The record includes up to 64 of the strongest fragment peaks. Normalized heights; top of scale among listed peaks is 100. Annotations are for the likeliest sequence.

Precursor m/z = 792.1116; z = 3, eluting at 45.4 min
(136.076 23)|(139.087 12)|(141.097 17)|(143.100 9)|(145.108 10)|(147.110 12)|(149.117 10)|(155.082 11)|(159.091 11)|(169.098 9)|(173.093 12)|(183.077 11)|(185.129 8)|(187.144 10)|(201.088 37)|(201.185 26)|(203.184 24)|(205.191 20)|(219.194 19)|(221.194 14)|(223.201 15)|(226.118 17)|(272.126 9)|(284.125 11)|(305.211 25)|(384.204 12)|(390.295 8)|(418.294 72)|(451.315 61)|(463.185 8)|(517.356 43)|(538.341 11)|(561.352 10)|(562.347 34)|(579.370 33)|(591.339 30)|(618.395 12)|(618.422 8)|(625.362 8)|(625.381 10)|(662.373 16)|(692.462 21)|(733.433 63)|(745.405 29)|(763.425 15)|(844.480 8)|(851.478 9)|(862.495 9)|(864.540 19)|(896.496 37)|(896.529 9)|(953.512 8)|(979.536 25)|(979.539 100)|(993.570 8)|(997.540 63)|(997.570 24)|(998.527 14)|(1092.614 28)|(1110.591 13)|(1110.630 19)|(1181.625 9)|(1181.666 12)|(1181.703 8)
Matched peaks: b6-18 (979.539), b1 (418.294), b6 (997.540), b4 (733.433), y1 (451.315), b2 (517.356), internal AE (201.088), b5 (896.496), y2-17 (562.347), y2 (579.370), b7-18 (1092.614), intact tag (305.211), imm. Y (136.076), y3 (692.462), b7 (1110.630), y5 (864.540), b8 (1181.666), internal AT (173.093), internal AE-18 (183.077), internal AT-18 (155.082), a1 (390.295), internal LA (185.129), y6 (993.570)
Peptide matches:
1) (itraq8)-IVTDYTLAEAEATLQK(itraq8) (confidence 0.99)
Molecular formula: C92[13C]14H176N24[15N]2O34 | Explained intensity: 57% | Bonds covered: 12 of 15 | Protein match: PDZ domain-containing protein (USH1C, A0ABI7XVH8) | Position in protein: 566-581 | Observed mass: 2373.313 Da

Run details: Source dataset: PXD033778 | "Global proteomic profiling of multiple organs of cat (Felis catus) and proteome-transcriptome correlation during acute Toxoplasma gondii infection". Source organism: Felis catus. Recorded for this sample: time: 7 days post-infection. Proteins were proteolysed with trypsin. MS used: TripleTOF 5600.